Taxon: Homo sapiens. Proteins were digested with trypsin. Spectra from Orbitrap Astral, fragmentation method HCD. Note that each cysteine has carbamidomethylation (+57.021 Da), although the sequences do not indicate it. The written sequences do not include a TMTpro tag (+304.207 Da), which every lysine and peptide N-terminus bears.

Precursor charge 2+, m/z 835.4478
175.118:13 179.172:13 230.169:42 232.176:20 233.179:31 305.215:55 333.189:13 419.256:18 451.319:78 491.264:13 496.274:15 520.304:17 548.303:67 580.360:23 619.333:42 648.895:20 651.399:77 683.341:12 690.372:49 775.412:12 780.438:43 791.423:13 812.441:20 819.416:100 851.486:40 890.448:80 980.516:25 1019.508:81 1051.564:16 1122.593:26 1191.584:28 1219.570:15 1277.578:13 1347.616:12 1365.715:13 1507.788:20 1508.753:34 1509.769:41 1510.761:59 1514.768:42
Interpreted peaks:
819.416 → b6
1019.508 → b8
890.448 → b7
451.319 → y1
651.399 → y3
548.303 → b3
305.215 → whole tag
690.372 → b5
780.438 → y4
619.333 → b4
851.486 → y5
1191.584 → a10
1122.593 → y8
980.516 → y6
580.360 → y2
419.256 → b2
520.304 → a3
1051.564 → y7
1219.570 → b10
791.423 → a6
Match: GGEAAEAEAEK (confidence 99%)
Mods: only the fixed ones
Formula: C58[13C]14H118N14[15N]4O26
Calculated mass: 1668.8816 Da
Cleavages seen: 9 of 10
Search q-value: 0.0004